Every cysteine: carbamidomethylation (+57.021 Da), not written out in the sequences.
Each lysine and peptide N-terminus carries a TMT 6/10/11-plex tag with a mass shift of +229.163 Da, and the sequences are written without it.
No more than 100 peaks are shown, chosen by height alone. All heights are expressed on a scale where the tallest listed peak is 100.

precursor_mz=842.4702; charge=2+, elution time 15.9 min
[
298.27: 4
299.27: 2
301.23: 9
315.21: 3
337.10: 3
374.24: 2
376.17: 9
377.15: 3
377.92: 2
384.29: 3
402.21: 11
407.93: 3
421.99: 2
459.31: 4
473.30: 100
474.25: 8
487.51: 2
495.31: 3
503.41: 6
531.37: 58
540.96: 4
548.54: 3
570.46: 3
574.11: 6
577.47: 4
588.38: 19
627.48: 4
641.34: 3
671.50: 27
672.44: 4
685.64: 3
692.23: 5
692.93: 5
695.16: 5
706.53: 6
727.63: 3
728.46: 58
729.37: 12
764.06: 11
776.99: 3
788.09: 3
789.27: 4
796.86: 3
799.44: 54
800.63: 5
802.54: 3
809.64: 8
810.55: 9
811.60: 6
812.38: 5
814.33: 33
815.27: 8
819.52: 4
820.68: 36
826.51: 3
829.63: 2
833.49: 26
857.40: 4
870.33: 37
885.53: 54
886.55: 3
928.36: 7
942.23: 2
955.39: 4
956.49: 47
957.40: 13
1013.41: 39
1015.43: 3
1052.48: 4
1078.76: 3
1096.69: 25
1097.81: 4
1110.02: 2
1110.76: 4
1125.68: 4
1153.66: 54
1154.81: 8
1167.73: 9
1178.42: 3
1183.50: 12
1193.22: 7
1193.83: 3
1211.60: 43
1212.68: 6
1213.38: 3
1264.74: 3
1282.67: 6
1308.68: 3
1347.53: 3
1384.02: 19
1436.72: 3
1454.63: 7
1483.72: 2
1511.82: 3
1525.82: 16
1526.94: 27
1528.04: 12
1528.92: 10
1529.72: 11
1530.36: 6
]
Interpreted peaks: 473.30 (y2), 531.37 (b3), 728.46 (y5), 799.44 (y6), 1153.66 (y10), 885.53 (b7), 956.49 (b8), 1211.60 (b11), 1013.41 (b9), 870.33 (y7), 814.33 (b6), 671.50 (y4), 833.49 (p-H2O²⁺), 1096.69 (y9), 588.38 (b4), 1384.02 (y12), 957.40 (b8 13C), 729.37 (y5 13C), 402.21 (b2), 301.23 (b1), 376.17 (y1), 1154.81 (y10 13C), 815.27 (b6 13C), 474.25 (y2 13C), 1282.67 (y11), 503.41 (a3), 1212.68 (b11 13C), 800.63 (y6 13C), 672.44 (y4 13C), 1110.76 (b10), 1097.81 (y9 13C), 886.55 (b7 13C), 377.15 (y1 13C), 1308.68 (b12), 1078.76 (y9-H2O), 384.29 (b2-H2O), 570.46 (b4-H2O), 1264.74 (y11-H2O), 374.24 (a2)
What it could be:
  ATEGPEAAGPTPK | 99%
Mods: only the fixed ones
Chemical formula: C68[13C]8H124N16[15N]2O24
Share of listed intensity explained: 70%
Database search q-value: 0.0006
Stretches of unproven order: P5-E6

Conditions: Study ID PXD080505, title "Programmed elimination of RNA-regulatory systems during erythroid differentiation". Species in the dataset: Homo sapiens and Mus musculus. Sample details: material: sorted blood reticulocytes; method: TMT multiplexed, SPS-MS3 with FAIMS; fraction: BPRP fraction 08. Enzymatic digestion was performed using trypsin. Peptide fragmentation: CID. The fragment scans are low resolution (about ±0.5 m/z).